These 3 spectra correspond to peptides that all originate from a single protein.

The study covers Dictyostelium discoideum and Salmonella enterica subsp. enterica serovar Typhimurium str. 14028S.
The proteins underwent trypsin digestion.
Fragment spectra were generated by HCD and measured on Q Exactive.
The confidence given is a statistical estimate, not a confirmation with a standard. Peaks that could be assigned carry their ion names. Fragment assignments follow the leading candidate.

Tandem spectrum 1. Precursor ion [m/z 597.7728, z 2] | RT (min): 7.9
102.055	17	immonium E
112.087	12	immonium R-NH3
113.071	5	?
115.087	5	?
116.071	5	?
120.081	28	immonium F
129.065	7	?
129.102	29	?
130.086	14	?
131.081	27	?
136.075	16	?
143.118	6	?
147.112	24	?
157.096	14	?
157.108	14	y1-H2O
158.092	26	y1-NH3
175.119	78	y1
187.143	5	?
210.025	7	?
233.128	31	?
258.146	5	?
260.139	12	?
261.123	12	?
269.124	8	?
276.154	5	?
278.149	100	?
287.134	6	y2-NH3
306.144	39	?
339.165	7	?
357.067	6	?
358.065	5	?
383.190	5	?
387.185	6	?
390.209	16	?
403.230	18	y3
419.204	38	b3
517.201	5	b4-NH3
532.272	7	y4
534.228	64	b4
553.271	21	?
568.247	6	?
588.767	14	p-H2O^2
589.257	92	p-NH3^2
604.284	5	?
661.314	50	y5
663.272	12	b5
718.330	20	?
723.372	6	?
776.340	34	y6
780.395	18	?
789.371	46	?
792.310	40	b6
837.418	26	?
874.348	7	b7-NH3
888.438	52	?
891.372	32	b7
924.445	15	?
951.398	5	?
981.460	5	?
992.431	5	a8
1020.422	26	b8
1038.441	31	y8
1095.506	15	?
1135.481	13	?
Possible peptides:
#1 RFDDEEVQ[+0.9840]R, confident

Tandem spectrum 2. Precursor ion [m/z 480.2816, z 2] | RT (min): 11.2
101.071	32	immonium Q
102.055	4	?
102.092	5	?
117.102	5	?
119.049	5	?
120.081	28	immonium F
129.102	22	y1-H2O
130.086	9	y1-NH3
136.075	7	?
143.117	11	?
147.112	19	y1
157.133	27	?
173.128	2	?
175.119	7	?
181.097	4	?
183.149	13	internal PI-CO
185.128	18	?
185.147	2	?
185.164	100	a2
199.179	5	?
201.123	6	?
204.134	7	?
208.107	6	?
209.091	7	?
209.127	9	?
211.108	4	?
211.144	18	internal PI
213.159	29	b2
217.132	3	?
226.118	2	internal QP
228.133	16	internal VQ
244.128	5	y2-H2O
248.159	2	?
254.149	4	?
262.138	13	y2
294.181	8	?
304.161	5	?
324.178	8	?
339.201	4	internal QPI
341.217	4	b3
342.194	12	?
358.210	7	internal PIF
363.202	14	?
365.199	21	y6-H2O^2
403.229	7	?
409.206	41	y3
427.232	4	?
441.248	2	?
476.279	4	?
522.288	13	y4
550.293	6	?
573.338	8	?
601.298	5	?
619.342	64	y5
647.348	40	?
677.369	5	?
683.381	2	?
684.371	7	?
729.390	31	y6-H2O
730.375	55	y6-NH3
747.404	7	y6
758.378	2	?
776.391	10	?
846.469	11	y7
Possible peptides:
#1 IVQPIFS[+27.9949]K, probable

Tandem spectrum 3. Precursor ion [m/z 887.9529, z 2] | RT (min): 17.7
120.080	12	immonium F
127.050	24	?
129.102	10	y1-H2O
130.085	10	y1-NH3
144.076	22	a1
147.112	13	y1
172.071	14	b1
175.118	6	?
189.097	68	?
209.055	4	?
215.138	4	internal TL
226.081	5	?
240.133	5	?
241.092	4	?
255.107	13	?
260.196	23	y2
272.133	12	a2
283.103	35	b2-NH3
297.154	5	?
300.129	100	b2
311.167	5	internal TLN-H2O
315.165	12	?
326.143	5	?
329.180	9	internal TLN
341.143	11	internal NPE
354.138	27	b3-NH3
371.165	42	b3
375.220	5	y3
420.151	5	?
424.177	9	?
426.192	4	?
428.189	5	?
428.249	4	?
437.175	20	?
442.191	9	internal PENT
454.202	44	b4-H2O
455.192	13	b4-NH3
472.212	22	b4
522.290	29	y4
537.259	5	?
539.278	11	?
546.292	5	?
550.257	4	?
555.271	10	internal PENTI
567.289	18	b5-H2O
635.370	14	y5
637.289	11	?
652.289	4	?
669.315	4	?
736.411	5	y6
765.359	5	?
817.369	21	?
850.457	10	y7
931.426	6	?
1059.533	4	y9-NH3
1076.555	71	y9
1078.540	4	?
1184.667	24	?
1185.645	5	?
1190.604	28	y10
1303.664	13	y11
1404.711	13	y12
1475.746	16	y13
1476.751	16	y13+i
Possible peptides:
#1 [+57.0215]-NQATLNPENTIFDIK, probable

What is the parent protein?
Luminal-binding protein 2 (bip2, Q8T869, Dictyostelium discoideum).

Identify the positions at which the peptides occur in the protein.
NQATLNPENTIFDIK (85-99), RFDDEEVQR (105-113), IVQPIFSK (629-636).

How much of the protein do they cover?
The coverage comes to 32 of 658 residues, or 5%.